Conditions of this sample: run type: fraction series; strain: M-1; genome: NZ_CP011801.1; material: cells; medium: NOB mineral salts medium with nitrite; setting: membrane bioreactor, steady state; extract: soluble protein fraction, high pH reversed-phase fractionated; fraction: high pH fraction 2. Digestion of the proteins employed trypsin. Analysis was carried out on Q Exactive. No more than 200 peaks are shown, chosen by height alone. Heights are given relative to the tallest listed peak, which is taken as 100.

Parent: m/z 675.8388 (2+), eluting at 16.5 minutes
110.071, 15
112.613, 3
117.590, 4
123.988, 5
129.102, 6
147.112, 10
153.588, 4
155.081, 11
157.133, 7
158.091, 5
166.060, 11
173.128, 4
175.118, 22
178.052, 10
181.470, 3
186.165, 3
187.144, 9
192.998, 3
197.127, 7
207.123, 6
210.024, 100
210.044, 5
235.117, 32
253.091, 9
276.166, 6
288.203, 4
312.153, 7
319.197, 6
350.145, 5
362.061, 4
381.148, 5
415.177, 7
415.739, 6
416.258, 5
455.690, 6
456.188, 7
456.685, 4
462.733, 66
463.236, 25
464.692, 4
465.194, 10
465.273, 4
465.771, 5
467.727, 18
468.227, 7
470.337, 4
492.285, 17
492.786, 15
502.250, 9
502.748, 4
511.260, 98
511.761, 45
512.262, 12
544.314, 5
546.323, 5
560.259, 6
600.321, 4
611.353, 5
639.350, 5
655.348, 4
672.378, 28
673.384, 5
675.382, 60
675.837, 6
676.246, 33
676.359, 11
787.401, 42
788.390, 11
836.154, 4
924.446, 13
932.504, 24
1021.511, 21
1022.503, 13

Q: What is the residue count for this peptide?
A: The peptide is 11 residues long.

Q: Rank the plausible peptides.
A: ITDPHDQQQLR
Conf.: 99%

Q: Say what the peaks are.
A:
y1	175.118
y2	288.203
y3	416.258
y4	544.314
y5	672.378
y6	787.401
y7++	462.733
y8	1021.511
y8++	511.260
y1-NH3	158.091
y5-NH3	655.348
y8-H2O++	502.250
y9-NH3++	560.259
b2-H2O	197.127
b3-H2O	312.153
a2	187.144
precursor++	675.837
internal-PH-CO	207.123
internal-PH	235.117
internal-HD	253.091
internal-DPH	350.145
internal-HDQ	381.148
Imm-H	110.071
y7++ 13C	463.236
y8-H2O++ 13C	502.748
y8++ 13C	511.761
y8++ 13C2	512.262
y5 13C	673.384